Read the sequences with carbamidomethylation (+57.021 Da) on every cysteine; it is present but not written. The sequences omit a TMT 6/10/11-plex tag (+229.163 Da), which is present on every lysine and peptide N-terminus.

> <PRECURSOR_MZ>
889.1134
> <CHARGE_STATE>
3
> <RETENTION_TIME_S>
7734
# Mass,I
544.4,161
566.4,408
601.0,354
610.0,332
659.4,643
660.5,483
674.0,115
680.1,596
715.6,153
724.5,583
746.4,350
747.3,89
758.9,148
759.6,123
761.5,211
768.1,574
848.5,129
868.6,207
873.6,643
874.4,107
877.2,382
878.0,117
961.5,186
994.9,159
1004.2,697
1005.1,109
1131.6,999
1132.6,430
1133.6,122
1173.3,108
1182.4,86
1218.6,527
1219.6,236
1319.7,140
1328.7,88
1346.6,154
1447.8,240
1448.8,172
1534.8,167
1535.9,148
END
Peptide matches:
1. LSPAYSLGSLTGASPCQSPCVQR (highly likely, 90%)
Modified residues: only the fixed ones; Molecular formula: C110[13C]4H186N31[15N]O37S2; Theoretical neutral mass: 2664.3203 Da; Precursor mass error: -0.7 ppm; Explained intensity: 72%; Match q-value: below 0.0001; From protein: Pleckstrin homology-like domain family B member 1 (PHLDB1, Q86UU1); Protein positions: 538-560; Species: Homo sapiens; Neutral mass: 2664.318 Da
Assignments:
659.4: y5
746.4: y6
874.4: y7
1131.6: y9
566.4: y9^2
1218.6: y10
1346.6: y12
674.0: y12^2
761.5: b5
848.5: b6
961.5: b7
1319.7: b11
1447.8: b13
1534.8: b14
768.1: b14^2
1004.2: b18^2
1182.4: b21^2
680.1: b12-H2O^2
758.9: b14-H2O^2
994.9: b18-H2O^2
1173.3: b21-H2O^2
610.0: y10^2 or b10^2
715.6: b13-H2O^2 or y13-H2O^2
724.5: y13^2 or b13^2
747.3: y6 iso1
1219.6: y10 iso1
1448.8: b13 iso1
1535.9: b14 iso1

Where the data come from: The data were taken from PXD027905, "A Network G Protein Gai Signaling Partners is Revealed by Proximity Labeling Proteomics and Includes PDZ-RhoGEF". This sample is of Homo sapiens origin. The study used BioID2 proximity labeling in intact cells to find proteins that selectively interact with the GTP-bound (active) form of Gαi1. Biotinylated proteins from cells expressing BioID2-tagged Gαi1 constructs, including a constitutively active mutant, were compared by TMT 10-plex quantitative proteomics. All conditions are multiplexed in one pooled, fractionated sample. Enzyme used for proteolysis: trypsin. Mass spectrometer: Orbitrap Fusion. Fragmentation method: CID. Fragment m/z values are accurate only to about 0.5.